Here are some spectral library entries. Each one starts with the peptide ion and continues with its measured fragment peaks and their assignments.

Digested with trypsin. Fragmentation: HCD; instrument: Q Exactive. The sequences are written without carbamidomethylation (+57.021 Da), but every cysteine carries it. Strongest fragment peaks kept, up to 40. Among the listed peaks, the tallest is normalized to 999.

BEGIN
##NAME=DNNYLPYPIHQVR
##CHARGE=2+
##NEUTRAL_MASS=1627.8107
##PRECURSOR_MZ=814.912
m/z|intensità|assegnazione
110.072|115|immonium H
112.168|44|
120.081|60|
136.076|83|immonium Y
147.077|95|
147.113|40|
171.113|48|
175.119|73|y1
187.109|55|
230.078|142|b2
234.109|184|
270.182|203|
301.498|54|
344.121|230|b3
375.226|38|y6++
397.173|62|
417.250|39|
418.254|63|
462.167|54|
479.186|108|a4
482.251|41|
507.183|206|b4
536.297|43|
544.241|40|
553.324|59|
555.271|45|
575.250|48|
581.318|47|
620.273|41|b5
686.401|161|
749.439|160|y6
796.394|55|
797.423|44|
806.394|48|parent-NH3++
897.403|38|
912.503|42|y7
921.482|53|
1009.559|999|y8
1122.649|144|y9
1140.557|41|
END
Confidence in the match: near certain, 99%

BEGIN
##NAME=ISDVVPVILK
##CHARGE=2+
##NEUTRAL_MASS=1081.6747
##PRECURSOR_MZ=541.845
m/z|intensità|assegnazione
104.053|140|
110.072|241|
120.081|156|
129.102|142|y1-H2O
130.086|106|y1-NH3
136.076|122|
147.113|141|y1
156.077|160|
169.098|72|
169.134|88|VP-CO internal
173.129|463|a2
175.119|81|
187.107|99|DV-CO internal
197.129|280|VP internal
201.124|353|b2
214.156|106|
215.103|87|DV internal
227.115|93|
260.197|186|y2
282.183|147|
298.139|139|b3-H2O
302.134|194|SDV internal
310.213|331|PVI internal
316.151|252|b3
326.170|90|
373.281|199|y3
387.224|102|a4
401.203|117|SDVV internal
415.220|96|b4
423.297|132|PVIL internal
532.303|80|
569.403|999|y5
668.471|339|y6
684.430|101|
727.382|92|
767.539|187|y7
840.451|83|
882.568|497|y8
969.599|763|y9
1055.501|92|
END
Confidence in the match: near certain, 98%